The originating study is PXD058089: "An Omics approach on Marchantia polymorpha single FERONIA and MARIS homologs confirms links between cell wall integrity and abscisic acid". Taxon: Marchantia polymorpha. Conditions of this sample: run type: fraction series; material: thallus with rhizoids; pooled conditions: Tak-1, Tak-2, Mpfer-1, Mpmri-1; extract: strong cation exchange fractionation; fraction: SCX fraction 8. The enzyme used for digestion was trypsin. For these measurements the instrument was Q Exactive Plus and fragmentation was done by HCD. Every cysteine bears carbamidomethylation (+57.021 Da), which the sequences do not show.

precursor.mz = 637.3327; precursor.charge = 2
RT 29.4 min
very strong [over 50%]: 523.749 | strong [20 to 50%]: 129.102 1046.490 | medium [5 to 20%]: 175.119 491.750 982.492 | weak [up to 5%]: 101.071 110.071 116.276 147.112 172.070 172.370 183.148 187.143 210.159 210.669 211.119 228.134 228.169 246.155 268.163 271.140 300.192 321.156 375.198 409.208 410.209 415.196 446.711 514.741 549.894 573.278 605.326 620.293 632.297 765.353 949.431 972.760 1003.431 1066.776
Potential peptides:
1. KVPGLM[+15.9949]QEAER [99%]
Explained intensity: 71%
Measured neutral mass: 1272.651 Da
Order not fixed by the main ion series: L5-M6, Q7-E8, A9-E10
Peak annotations: 101.071 is imm Q, 175.119 is y1, 210.159 is b2-H2O, 228.169 is b2, 268.163 is PGL internal, 375.198 is y3, 415.196 is PGLM[+15.9949] internal, 446.711 is y7^2+, 491.750 is y9-CH4SO^2+, 514.741 is y9-H2O^2+, 523.749 is y9^2+, 573.278 is y10^2+, 605.326 is p-CH4SO^2+, 632.297 is y5, 949.431 is y8, 982.492 is y9-CH4SO, 1046.490 is y9